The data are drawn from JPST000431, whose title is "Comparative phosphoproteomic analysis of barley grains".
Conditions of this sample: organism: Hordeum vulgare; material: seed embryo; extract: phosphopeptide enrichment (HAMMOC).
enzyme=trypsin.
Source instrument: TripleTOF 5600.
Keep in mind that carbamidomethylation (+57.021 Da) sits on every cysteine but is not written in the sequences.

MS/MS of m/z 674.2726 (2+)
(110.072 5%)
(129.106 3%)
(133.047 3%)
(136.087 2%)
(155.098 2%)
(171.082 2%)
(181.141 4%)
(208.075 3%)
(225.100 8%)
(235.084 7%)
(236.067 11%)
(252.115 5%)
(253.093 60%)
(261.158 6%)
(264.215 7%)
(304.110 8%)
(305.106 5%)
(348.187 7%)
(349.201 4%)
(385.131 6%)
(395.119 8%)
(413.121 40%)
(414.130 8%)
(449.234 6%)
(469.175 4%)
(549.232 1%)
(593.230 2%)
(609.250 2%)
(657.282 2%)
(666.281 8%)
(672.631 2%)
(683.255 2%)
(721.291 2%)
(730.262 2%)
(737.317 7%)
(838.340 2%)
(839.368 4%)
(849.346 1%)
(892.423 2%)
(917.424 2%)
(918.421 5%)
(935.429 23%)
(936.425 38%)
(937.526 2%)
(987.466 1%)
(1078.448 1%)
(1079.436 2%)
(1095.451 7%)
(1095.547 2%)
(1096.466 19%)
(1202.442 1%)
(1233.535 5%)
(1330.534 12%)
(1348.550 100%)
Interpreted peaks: 261.16: y3 +GGK; 348.19: y4 +S; 449.23: y5 +T; 666.28: y7 +GC; 737.32: y8 +A; 935.43: y10 +PT; 1095.45: y11 +C; 253.09: b2 +DH; 413.12: b3 +C; 917.42: y10-H2O; 235.08: b2-H2O; 395.12: b3-H2O; 225.10: a2; 385.13: a3; 110.07: imm H
First choice: DHCPTAGCTSGGK
Est. probability: 99%
Modified residues: only the fixed ones
Theoretical neutral mass: 1346.5343 Da
Precursor mass error: -2.7 ppm
Share of listed intensity explained: 41%
Backbone bonds with an ion: 7 of 12
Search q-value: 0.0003
Measured neutral mass: 1346.531 Da